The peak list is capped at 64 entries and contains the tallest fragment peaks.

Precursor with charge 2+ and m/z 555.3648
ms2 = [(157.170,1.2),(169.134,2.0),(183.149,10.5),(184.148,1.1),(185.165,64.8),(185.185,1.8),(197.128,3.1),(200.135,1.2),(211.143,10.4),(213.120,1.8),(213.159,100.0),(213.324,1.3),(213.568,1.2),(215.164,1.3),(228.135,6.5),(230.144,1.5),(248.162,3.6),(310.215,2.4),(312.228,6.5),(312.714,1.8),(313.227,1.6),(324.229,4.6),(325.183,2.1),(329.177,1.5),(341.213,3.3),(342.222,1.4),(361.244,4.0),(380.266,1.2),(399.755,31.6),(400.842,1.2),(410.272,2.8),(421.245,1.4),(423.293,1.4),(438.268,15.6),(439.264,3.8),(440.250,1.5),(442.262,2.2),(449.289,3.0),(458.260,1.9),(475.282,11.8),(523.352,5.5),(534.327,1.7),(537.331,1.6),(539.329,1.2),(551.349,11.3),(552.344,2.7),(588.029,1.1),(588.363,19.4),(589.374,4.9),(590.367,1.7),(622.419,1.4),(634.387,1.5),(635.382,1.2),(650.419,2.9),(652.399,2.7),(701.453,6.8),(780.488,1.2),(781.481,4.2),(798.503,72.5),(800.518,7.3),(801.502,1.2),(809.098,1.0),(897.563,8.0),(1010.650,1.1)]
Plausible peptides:
1. VLVPILNLTK (0.99)
Modified residues: none
Theoretical neutral mass: 1108.7220 Da
Precursor mass error: -6.2 ppm
Explained intensity: 86%
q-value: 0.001
Fragment annotation: 248.16 (y2+), 361.24 (y3+), 475.28 (y4+), 588.36 (y5+), 701.45 (y6+), 798.50 (y7+), 399.76 (y7++), 897.56 (y8+), 449.29 (y8++), 1010.65 (y9+), 213.16 (b2+), 312.23 (b3+), 458.26 (y4-NH3+), 342.22 (y6-H2O++), 780.49 (y7-H2O+), 781.48 (y7-NH3+), 185.17 (a2+), 169.13 (int. VP-CO), 183.15 (int. PI-CO), 197.13 (int. VP), 211.14 (int. PI), 228.14 (int. LN), 324.23 (int. PIL), 329.18 (int. NLT), 341.21 (int. ILN), 423.29 (int. LVPI), 438.27 (int. PILN), 442.26 (int. LNLT), 551.35 (int. PILNL), 652.40 (int. PILNLT)

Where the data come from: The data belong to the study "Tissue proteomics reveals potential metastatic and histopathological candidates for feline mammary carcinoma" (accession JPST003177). The proteins underwent trypsin digestion.